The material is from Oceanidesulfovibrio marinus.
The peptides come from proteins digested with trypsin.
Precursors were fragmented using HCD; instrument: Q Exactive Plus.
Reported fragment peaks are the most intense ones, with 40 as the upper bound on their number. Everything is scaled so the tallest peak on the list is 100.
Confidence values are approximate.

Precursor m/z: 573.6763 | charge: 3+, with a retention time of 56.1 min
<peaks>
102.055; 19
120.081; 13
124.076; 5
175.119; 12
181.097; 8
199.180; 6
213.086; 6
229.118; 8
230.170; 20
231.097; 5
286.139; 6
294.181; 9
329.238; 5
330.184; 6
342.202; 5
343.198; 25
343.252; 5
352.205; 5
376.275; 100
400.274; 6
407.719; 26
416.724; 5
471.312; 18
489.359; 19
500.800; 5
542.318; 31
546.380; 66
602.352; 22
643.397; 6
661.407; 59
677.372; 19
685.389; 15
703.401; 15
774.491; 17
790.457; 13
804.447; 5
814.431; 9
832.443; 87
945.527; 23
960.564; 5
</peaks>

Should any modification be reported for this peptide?
Yes, report a TMT 6/10/11-plex tag on the N-terminus, deamidation on N9 and a TMT 6/10/11-plex tag on K12.

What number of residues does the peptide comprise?
12 residues long.

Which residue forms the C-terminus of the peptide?
Lysine (K)

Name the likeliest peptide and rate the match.
[+229.1629]-VAAMTEILN[+0.9840]GIK[+229.1629], 99%

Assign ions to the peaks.
ion	m/z
Imm-E	102.055
TE-H2O internal	213.086
LN[+0.9840] internal	229.118
tag ion	230.170
TE internal	231.097
LN[+0.9840]G internal	286.139
b1	329.238
ILN[+0.9840] internal	342.202
y1	376.275
b2	400.274
b3	471.312
y2	489.359
y3	546.380
b4	602.352
y4-H2O	643.397
y4	661.407
b5-H2O	685.389
b5	703.401
y5	774.491
a6	804.447
b6-H2O	814.431
b6	832.443
b7	945.527

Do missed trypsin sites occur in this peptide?
None were missed.

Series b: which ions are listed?
b1, b2, b3, b4, b5, b6 and b7.

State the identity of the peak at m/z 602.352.
Peak m/z 602.352 -> b4: the first 4 residues (VAAM), charge 1+.